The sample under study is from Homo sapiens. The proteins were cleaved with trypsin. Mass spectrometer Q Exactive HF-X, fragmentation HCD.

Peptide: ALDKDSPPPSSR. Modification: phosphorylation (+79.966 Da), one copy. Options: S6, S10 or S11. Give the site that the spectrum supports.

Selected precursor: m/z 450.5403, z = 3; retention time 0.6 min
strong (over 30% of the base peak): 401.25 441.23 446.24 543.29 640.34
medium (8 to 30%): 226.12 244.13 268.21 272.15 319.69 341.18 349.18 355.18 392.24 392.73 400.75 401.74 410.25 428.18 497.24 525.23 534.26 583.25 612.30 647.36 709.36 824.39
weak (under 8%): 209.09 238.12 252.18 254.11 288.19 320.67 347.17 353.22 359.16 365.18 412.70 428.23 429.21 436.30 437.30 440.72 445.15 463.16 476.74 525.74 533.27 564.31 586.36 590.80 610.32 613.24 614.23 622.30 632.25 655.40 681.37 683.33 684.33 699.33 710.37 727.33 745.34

The modification resides on S6; written in full, ALDKDS(+79.97)PPPSSR. Judged by y4 at 446.24, y5 at 543.29 and y6 at 640.34, the fit is to S6 and not to S10. Checked against y4 at 446.24, y5 at 543.29 and y6 at 640.34: S6 fits, no fit for S11.

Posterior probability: 0.90
Peak annotations: 244.13: internal DK; 272.15: y5 2+; 320.67: y6 2+; 349.18: y3; 355.18: b7-H3PO4 2+; 359.16: internal DKD; 412.70: y8-H3PO4 2+; 428.23: y4-H2O; 429.21: y4-NH3; 446.24: y4; 476.74: y9-H3PO4 2+; 534.26: y10-H3PO4 2+; 543.29: y5; 583.25: y10 2+; 590.80: y11-H3PO4 2+; 612.30: b6-H3PO4; 640.34: y6; 709.36: b7-H3PO4; 824.39: y8-H3PO4